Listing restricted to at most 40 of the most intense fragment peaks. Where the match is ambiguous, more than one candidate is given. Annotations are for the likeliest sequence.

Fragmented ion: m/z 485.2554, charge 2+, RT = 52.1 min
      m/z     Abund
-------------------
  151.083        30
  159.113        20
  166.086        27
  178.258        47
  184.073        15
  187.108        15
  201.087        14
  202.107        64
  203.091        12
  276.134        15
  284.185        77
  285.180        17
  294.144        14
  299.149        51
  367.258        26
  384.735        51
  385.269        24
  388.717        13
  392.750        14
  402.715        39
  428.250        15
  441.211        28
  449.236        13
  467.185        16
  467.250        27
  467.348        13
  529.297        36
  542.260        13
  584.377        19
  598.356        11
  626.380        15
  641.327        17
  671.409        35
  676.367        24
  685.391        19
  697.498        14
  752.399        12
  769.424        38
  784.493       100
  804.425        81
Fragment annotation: {"y1 +F": 166.086, "y2 +Q": 294.144, "y3 +F": 441.211, "y4 +T": 542.260, "y5 +V": 641.327, "y6 +K": 769.424, "b2 +AE": 201.087, "b4 +KV": 428.250, "b5 +T": 529.297, "b6 +F": 676.367, "b7 +Q": 804.425, "b7++": 402.715, "y2-H2O": 276.134, "y6-NH3": 752.399}
Suggested sequence: AEKVTFQF - 0.99
Mods: none; Chemical formula: C46H68N10O13; Precursor mass error: -0.5 ppm; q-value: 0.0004; From protein: Sorting and assembly machinery component 50 homolog (SAMM50, Q9Y512); Species: Homo sapiens

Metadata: Origin (species): Homo sapiens. No enzymatic digestion preceded the measurement of these peptides. Fragment spectra were generated by CID and measured on Orbitrap Fusion Lumos.